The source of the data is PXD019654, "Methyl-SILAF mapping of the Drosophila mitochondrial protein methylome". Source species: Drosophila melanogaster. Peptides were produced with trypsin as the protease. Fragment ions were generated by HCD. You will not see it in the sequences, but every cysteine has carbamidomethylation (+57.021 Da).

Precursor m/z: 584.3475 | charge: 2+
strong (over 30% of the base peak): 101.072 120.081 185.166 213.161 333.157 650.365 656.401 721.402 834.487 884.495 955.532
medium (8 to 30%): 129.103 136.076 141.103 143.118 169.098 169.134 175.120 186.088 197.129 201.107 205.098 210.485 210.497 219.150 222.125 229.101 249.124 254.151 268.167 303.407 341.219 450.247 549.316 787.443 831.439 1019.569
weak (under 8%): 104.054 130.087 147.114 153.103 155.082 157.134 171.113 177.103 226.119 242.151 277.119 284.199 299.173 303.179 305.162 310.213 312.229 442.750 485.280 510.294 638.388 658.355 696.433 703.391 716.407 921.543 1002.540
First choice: IVAPMPGILEK (confidence 0.99)
PTMs: none
Intensity explained: 30%
Cleavages seen: 5 of 10
From protein: GM14617p (Mccc1, Q9V9T5)
Position in protein: 626-636
Precursor neutral mass: 1166.680 Da
Order not fixed by the main ion series: I1-V2, P6-E10
Fragment matches: 104.054 -> immonium M, 129.103 -> y1-H2O, 130.087 -> y1-NH3, 147.114 -> y1, 185.166 -> a2, 213.161 -> b2, 268.167 -> internal VAP, 284.199 -> b3, 442.750 -> y8++, 510.294 -> internal PGILE, 638.388 -> y6-H2O, 656.401 -> y6, 787.443 -> y7, 884.495 -> y8, 955.532 -> y9
Probable co-eluting peptide: FGQLATVFQR/2 at m/z 583.82, with 175.120 -> y1, 205.098 -> b2, 303.179 -> y2, 333.157 -> b3, 450.247 -> y3, 549.316 -> y4, 650.365 -> y5, 721.402 -> y6, 834.487 -> y7, 1019.569 -> y9